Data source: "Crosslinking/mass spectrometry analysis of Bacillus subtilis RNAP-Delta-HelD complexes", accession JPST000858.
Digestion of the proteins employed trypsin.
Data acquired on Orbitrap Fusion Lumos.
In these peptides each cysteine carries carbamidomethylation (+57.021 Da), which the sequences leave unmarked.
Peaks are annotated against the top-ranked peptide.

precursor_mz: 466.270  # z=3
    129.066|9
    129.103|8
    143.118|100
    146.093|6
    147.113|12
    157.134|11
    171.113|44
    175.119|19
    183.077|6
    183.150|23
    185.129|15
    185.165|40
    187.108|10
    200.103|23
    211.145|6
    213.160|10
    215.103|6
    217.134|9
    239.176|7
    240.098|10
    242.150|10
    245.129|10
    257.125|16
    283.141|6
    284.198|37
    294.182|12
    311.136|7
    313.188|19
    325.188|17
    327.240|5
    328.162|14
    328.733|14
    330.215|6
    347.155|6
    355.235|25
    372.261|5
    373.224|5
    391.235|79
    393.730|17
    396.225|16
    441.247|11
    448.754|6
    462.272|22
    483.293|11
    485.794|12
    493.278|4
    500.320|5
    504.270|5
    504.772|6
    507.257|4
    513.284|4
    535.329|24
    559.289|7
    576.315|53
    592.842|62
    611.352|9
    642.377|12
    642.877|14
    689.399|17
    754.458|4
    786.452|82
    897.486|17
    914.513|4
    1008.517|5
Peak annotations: y1 147.11 | y2 294.18 | y3 391.24 | y4 462.27 | y5 576.32 | y6 689.40 | y7 786.45 | y7++ 393.73 | y8 914.51 | b2 171.11 | b3 284.20 | b4 355.24 | b5 483.29 | b6 611.35 | y1-H2O 129.10 | y3-H2O 373.22 | y5-NH3 559.29 | y8-NH3 897.49 | a2 143.12 | a4 327.24 | int IA-CO 157.13 | int PI-CO 183.15 | int IA 185.13 | int VI-CO 185.17 | int AQ 200.10 | int PI 211.15 | int VI 213.16 | int PF-CO 217.13 | int PF 245.13 | int QQ 257.13 | int NAP 283.14 | int IAQ 313.19 | int PIN 325.19 | int AQQ 328.16 | int PINA 396.23 | int IAQQ 441.25 | int PINAP 493.28
Suggested sequence: AVIAQQPINAPFK
Posterior probability: 99%
Runners-up: nothing close
Mods: none
Chemical formula: C65H105N17O17
Backbone bonds with an ion: 11 of 12
Measured neutral mass: 1395.788 Da
Residues the ladder does not order: A1-V2